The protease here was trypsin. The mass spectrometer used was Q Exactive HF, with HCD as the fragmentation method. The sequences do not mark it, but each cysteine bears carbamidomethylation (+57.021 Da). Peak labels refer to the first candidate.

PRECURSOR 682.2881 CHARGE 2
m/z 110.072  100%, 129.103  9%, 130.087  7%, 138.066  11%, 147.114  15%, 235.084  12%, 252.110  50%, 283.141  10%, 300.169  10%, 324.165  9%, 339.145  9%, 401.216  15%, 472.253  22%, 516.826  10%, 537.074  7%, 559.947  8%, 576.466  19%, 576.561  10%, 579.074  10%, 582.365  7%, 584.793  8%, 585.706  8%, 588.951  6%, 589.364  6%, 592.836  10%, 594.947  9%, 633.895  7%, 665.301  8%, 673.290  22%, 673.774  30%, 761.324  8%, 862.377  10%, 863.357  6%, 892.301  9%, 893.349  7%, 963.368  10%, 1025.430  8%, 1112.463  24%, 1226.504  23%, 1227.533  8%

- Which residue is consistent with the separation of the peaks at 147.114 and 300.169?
  A gap of 153.055 fits histidine (H) with oxidation, residue mass 153.054.

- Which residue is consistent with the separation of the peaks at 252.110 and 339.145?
  The peaks are 87.035 apart, matching serine (S) with residue mass 87.032.

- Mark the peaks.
  147.11: y1, 300.17: y2, 401.22: y3, 472.25: y4, 761.32: y6, 862.38: y7, 1025.43: y8, 1112.46: y9, 1226.50: y10, 252.11: b2, 339.15: b3, 963.37: b8, 129.10: y1-18, 130.09: y1-17, 283.14: y2-17, 235.08: b2-17, 673.29: p-18^2+, 673.77: p-17^2+, 110.07: immonium H

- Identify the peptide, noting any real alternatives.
  HNSYTCEATH(+15.99)K, probability 0.90

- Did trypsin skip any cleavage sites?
  No missed sites.

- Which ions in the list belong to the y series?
  y1, y2, y3, y4, y6, y7, y8, y9 and y10.

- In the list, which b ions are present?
  b2, b3 and b8.